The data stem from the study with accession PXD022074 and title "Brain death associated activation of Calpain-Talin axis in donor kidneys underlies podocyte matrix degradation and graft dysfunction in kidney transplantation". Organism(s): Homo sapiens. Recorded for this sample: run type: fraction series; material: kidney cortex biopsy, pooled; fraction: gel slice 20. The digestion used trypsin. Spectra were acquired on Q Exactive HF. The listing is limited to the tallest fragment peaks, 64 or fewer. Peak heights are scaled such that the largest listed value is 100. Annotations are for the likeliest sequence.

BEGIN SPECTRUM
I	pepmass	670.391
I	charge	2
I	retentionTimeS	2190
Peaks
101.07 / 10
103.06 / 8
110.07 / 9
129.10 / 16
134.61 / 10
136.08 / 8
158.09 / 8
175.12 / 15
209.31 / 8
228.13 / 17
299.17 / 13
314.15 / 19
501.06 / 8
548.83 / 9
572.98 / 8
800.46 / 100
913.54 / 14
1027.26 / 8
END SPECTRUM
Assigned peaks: 175.12 is y1 +R | 800.46 is y7 | 913.54 is y8 +L | 228.13 is b2 +IN | 299.17 is b3 +A | 158.09 is y1-NH3 | 314.15 is internal NAQ | 101.07 is immonium Q
ID: INAQLPLTDKAR 0.90
Formula: C58H102N18O18
Species: Homo sapiens
Observed mass: 1338.767 Da
Stretches of unproven order: I1-N2, P6-A11